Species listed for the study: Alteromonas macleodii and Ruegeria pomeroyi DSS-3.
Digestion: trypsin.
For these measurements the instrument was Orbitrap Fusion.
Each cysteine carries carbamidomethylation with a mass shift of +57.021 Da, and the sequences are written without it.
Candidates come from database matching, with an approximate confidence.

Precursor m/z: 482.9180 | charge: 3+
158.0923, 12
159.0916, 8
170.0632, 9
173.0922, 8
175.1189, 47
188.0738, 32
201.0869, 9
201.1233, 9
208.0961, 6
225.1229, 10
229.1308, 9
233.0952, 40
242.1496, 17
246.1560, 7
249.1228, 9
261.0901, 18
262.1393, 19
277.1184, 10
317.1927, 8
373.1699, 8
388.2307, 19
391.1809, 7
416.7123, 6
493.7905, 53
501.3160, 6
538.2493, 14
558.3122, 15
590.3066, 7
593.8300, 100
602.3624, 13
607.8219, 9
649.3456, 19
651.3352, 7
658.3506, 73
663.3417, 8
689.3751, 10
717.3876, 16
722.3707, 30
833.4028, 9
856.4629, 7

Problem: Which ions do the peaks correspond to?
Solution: 175.1189 -> y1 +R; 246.1560 -> y2 +A; 317.1927 -> y3 +A; 388.2307 -> y4 +A; 501.3160 -> y5 +L; 602.3624 -> y6 +T; 717.3876 -> y7 +D; 493.7905 -> y9^2+ +LR; 558.3122 -> y10^2+ +E; 593.8300 -> y11^2+ +A; 658.3506 -> y12^2+ +E; 261.0901 -> b2 +ME; 158.0923 -> y1-17; 229.1308 -> y2-17; 856.4629 -> y8-17; 649.3456 -> y12-18^2+; 233.0952 -> a2; 173.0922 -> int EA-28; 201.0869 -> int EA

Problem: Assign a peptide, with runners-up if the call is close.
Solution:
1. MEAELRDTLAAAR - 99%

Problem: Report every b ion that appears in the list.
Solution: b2.

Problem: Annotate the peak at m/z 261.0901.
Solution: The peak at m/z 261.0901 belongs to b2, i.e. the first 2 residues (ME), charge 1+.